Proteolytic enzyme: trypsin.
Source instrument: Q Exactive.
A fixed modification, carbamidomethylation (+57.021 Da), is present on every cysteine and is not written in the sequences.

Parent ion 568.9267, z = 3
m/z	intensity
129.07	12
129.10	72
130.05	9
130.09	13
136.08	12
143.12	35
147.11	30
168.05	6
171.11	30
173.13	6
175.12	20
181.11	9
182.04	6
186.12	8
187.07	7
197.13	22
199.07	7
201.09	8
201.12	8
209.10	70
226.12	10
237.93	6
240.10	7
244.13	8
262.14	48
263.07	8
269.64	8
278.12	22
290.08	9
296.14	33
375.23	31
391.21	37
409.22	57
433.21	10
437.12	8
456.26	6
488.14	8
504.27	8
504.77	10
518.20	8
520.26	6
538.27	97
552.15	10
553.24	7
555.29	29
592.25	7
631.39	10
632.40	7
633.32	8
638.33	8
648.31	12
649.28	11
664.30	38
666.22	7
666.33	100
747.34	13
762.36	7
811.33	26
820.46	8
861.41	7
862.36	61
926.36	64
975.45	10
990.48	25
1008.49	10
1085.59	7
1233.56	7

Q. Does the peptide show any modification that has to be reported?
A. Affirmative: oxidation on M9.

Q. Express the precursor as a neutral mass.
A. 1703.758 Da, found by subtracting 1.00728 from the m/z and multiplying the difference by 3.

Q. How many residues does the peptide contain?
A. The peptide has 14 residues.

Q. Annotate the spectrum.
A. 666.33 -> b6+; 538.27 -> b5+; 129.10 -> y1-H2O+; 209.10 -> b2+; 926.36 -> y7+; 862.36 -> y7-CH4SO+; 409.22 -> b4+; 262.14 -> y2+; 664.30 -> y5+; 391.21 -> b4-H2O+; 296.14 -> b3+; 375.23 -> y3+; 147.11 -> y1+; 811.33 -> y6+; 278.12 -> b3-H2O+; 130.09 -> y1-NH3+; 747.34 -> y6-CH4SO+; 648.31 -> b6-H2O+; 552.15 -> int. DM(ox)CE; 975.45 -> y8-CH4SO+; 181.11 -> a2+; 290.08 -> int. CE; 201.12 -> int. SI; 269.64 -> b5++; 263.07 -> int. DM(ox); 437.12 -> int. M(ox)CE; 244.13 -> y2-H2O+; 504.27 -> y4+; 638.33 -> a6+; 592.25 -> b10-H2O++; 520.26 -> b5-H2O+; 173.13 -> int. SI-CO

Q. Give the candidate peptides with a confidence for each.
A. HASIEQIDM(ox)CEIDK
Probability correct: 99%